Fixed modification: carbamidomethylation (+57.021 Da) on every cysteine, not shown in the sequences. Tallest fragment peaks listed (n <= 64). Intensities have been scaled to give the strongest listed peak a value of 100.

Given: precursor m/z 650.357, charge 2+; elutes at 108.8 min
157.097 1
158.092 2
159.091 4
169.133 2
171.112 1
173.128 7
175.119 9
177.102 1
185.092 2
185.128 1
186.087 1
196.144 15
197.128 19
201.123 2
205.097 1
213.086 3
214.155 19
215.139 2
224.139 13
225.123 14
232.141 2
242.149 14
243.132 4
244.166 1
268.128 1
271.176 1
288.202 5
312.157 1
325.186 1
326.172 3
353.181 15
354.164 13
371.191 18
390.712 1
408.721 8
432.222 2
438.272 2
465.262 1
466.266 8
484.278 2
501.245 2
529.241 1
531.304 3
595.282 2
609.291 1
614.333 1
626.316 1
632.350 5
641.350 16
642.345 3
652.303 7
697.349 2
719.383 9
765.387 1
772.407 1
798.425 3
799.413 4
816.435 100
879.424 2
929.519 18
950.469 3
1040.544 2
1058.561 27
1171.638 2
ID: QLELPSTGWLR (99%)
Elemental formula: C59H94N16O17
Matched intensity: 78%
Protein match: Pseudouridine synthase (SPO2984, Q5LP66)
Species: Ruegeria pomeroyi
Measured neutral mass: 1298.699 Da
Residues whose order the peaks leave open: G8-W9
Fragment matches: internal-PS-CO 157.097, y1-NH3 158.092, immonium W 159.091, y1 175.119, internal-PS 185.092, a2 214.155, internal-LE-CO 215.139, b2-H2O 224.139, b2-NH3 225.123, b2 242.149, internal-LE 243.132, y2-NH3 271.176, y2 288.202, b3-H2O 353.181, b3-NH3 354.164, b3 371.191, y7(2+) 408.721, y8(2+) 465.262, b4-H2O 466.266, b4 484.278, internal-PSTGW 529.241, y4 531.304, y5 632.350, p-H2O(2+) 641.350, y6 719.383, y7-H2O 798.425, y7-NH3 799.413, y7 816.435, y8 929.519, y9-H2O 1040.544, y9 1058.561, y10 1171.638
Probable co-eluting peptide: TVPDVSLNAVANLGYAEGR, 3+, precursor 649.34. Ions: b2 201.123, y2 232.141, y4 432.222, y5 595.282, y6 652.303, y7 765.387, y8 879.424, y9 950.469

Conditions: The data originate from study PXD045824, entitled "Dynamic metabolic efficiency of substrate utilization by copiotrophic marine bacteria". The study covers Alteromonas macleodii and Ruegeria pomeroyi DSS-3. Experimental condition: strain: DSS-3; material: cells; medium: acetate. The protein sample was treated with trypsin for digestion. The instrument in this experiment was Orbitrap Fusion.